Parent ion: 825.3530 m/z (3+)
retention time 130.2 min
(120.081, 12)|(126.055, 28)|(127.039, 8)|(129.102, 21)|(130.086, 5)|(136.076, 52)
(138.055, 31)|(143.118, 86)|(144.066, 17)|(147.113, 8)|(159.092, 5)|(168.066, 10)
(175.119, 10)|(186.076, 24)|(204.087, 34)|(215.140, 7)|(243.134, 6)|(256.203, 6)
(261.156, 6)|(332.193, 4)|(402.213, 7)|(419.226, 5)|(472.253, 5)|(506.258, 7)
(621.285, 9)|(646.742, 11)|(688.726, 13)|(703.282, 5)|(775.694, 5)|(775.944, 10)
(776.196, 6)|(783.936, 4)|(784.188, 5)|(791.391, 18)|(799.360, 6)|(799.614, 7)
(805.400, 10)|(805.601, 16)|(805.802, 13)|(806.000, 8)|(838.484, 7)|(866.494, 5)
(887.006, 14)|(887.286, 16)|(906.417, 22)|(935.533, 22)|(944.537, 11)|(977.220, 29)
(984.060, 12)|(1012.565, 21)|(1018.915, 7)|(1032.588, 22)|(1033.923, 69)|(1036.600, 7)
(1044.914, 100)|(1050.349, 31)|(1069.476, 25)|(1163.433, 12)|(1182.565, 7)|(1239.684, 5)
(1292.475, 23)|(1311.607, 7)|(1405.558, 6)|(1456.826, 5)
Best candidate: THEC(+57.02)EDDYIEIYDGLDSSANK
Chance of being right: 0.99
Elemental formula: C103H152N26O43S; Explained intensity: 29%; Bond coverage: 13 of 20; Protein match: Cubilin (A0A8R2R269); Position in protein: 1252-1272; Order not fixed by the main ion series: T1-D7, G14-L15
Annotation:
(120.081, 12) <?>|(126.055, 28) <?>|(127.039, 8) <?>|(129.102, 21) <y1-H2O+>|(130.086, 5) <y1-NH3+>|(136.076, 52) <imm Y>
(138.055, 31) <?>|(143.118, 86) <?>|(144.066, 17) <?>|(147.113, 8) <y1+>|(159.092, 5) <?>|(168.066, 10) <?>
(175.119, 10) <?>|(186.076, 24) <?>|(204.087, 34) <?>|(215.140, 7) <?>|(243.134, 6) <?>|(256.203, 6) <?>
(261.156, 6) <y2+>|(332.193, 4) <y3+>|(402.213, 7) <?>|(419.226, 5) <y4+>|(472.253, 5) <?>|(506.258, 7) <y5+>
(621.285, 9) <y6+>|(646.742, 11) <b10++>|(688.726, 13) <?>|(703.282, 5) <b11++>|(775.694, 5) <?>|(775.944, 10) <?>
(776.196, 6) <?>|(783.936, 4) <?>|(784.188, 5) <?>|(791.391, 18) <y8+>|(799.360, 6) <?>|(799.614, 7) <?>
(805.400, 10) <?>|(805.601, 16) <?>|(805.802, 13) <?>|(806.000, 8) <?>|(838.484, 7) <?>|(866.494, 5) <?>
(887.006, 14) <?>|(887.286, 16) <b7+>|(906.417, 22) <y9+>|(935.533, 22) <?>|(944.537, 11) <?>|(977.220, 29) <?>
(984.060, 12) <?>|(1012.565, 21) <?>|(1018.915, 7) <?>|(1032.588, 22) <?>|(1033.923, 69) <?>|(1036.600, 7) <?>
(1044.914, 100) <?>|(1050.349, 31) <b8+>|(1069.476, 25) <y10+>|(1163.433, 12) <b9+>|(1182.565, 7) <y11+>|(1239.684, 5) <?>
(1292.475, 23) <b10+>|(1311.607, 7) <y12+>|(1405.558, 6) <b11+>|(1456.826, 5) <?>

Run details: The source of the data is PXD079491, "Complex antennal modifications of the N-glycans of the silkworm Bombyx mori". This one is from Bombyx mori. Conditions of this sample: extract: HILIC glycopeptide enrichment, trypsin in-solution digest. Enzyme used for proteolysis: trypsin. Acquired on Q Exactive HF with HCD.